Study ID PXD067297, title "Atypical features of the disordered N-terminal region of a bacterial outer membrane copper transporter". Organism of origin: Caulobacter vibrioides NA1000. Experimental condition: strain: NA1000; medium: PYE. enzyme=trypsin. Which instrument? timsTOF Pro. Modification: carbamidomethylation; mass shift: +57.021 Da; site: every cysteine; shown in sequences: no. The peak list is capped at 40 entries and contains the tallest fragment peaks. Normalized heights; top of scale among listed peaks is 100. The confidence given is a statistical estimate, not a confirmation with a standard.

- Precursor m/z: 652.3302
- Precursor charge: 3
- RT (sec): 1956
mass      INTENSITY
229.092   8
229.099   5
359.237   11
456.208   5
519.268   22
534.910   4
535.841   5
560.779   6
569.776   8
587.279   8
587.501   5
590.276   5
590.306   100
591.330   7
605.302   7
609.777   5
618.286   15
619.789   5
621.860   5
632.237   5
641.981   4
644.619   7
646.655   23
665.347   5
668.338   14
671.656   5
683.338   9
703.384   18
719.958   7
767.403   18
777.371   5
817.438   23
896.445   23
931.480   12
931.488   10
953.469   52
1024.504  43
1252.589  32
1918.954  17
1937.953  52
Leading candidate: LARPDDVEGANNLACALR, probability 99%
Modifications: only the fixed ones
Elemental formula: C80H135N27O28S
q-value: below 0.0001
Protein match: Protein FlbA (flbA, P21296)
Protein's organism: Caulobacter vibrioides
Residues whose order the peaks leave open: L1-D6, A16-R18
Annotated peaks: {"359.237": "y3", "519.268": "y4", "590.306": "y5", "703.384": "y6", "817.438": "y7", "931.480": "y8", "668.338": "b6", "767.403": "b7", "896.445": "b8", "953.469": "b9", "1024.504": "b10", "569.776": "b11^2+", "1252.589": "b12", "683.338": "b13^2+", "560.779": "b11-H2O^2+", "618.286": "b12-NH3^2+", "646.655": "precursor-NH3^3+", "229.092": "int. NN"}